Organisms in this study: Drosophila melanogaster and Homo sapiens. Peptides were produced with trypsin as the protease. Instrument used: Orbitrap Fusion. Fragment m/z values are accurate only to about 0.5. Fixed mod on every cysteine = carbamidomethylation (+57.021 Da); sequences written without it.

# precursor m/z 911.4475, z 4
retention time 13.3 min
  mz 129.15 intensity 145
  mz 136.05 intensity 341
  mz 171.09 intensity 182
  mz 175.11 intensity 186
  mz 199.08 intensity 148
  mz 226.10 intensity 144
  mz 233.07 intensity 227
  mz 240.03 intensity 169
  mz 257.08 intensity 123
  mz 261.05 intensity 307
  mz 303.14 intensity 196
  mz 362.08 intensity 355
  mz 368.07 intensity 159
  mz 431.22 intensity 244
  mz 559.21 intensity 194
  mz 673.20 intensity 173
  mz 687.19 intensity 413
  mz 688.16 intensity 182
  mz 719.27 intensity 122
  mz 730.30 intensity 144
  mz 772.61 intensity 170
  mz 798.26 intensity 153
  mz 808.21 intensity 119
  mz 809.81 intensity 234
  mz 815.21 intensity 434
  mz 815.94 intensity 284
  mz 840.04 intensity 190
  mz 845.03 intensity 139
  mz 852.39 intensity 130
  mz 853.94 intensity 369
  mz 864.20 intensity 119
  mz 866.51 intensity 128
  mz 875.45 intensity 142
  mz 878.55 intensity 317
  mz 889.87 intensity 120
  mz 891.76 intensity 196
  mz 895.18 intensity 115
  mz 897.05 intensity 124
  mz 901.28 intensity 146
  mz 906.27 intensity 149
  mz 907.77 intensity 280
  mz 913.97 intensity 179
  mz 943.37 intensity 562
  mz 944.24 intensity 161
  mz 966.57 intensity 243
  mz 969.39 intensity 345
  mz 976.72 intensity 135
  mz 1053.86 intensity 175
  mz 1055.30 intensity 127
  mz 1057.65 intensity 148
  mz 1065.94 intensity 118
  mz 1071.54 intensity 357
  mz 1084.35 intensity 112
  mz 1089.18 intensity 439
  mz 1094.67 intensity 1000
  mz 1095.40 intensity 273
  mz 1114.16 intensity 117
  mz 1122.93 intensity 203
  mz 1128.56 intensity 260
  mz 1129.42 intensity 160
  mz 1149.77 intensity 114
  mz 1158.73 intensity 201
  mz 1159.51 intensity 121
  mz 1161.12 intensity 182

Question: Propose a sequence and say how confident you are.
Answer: YPTPIQRPNNYPQHPQQQQQQQQQQQQQR (confidence 99%)

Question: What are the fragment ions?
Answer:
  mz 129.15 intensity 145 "unknown"
  mz 136.05 intensity 341 "Y immonium"
  mz 171.09 intensity 182 "unknown"
  mz 175.11 intensity 186 "y1"
  mz 199.08 intensity 148 "unknown"
  mz 226.10 intensity 144 "unknown"
  mz 233.07 intensity 227 "a2"
  mz 240.03 intensity 169 "unknown"
  mz 257.08 intensity 123 "unknown"
  mz 261.05 intensity 307 "b2"
  mz 303.14 intensity 196 "y2"
  mz 362.08 intensity 355 "b3"
  mz 368.07 intensity 159 "unknown"
  mz 431.22 intensity 244 "y3"
  mz 559.21 intensity 194 "y4"
  mz 673.20 intensity 173 "unknown"
  mz 687.19 intensity 413 "y5"
  mz 688.16 intensity 182 "y5 isotope"
  mz 719.27 intensity 122 "unknown"
  mz 730.30 intensity 144 "b18 3+"
  mz 772.61 intensity 170 "unknown"
  mz 798.26 intensity 153 "y6-NH3"
  mz 808.21 intensity 119 "unknown"
  mz 809.81 intensity 234 "unknown"
  mz 815.21 intensity 434 "y6"
  mz 815.94 intensity 284 "unknown"
  mz 840.04 intensity 190 "unknown"
  mz 845.03 intensity 139 "b14-H2O 2+"
  mz 852.39 intensity 130 "unknown"
  mz 853.94 intensity 369 "b14 2+"
  mz 864.20 intensity 119 "unknown"
  mz 866.51 intensity 128 "unknown"
  mz 875.45 intensity 142 "unknown"
  mz 878.55 intensity 317 "unknown"
  mz 889.87 intensity 120 "unknown"
  mz 891.76 intensity 196 "unknown"
  mz 895.18 intensity 115 "unknown"
  mz 897.05 intensity 124 "unknown"
  mz 901.28 intensity 146 "unknown"
  mz 906.27 intensity 149 "unknown"
  mz 907.77 intensity 280 "unknown"
  mz 913.97 intensity 179 "unknown"
  mz 943.37 intensity 562 "y7"
  mz 944.24 intensity 161 "y7 isotope"
  mz 966.57 intensity 243 "b16 2+"
  mz 969.39 intensity 345 "y15 2+"
  mz 976.72 intensity 135 "unknown"
  mz 1053.86 intensity 175 "unknown"
  mz 1055.30 intensity 127 "unknown"
  mz 1057.65 intensity 148 "unknown"
  mz 1065.94 intensity 118 "unknown"
  mz 1071.54 intensity 357 "y8"
  mz 1084.35 intensity 112 "unknown"
  mz 1089.18 intensity 439 "unknown"
  mz 1094.67 intensity 1000 "b18 2+ or y26 3+"
  mz 1095.40 intensity 273 "unknown"
  mz 1114.16 intensity 117 "unknown"
  mz 1122.93 intensity 203 "unknown"
  mz 1128.56 intensity 260 "unknown"
  mz 1129.42 intensity 160 "unknown"
  mz 1149.77 intensity 114 "unknown"
  mz 1158.73 intensity 201 "b19 2+"
  mz 1159.51 intensity 121 "unknown"
  mz 1161.12 intensity 182 "unknown"

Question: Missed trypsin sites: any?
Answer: No.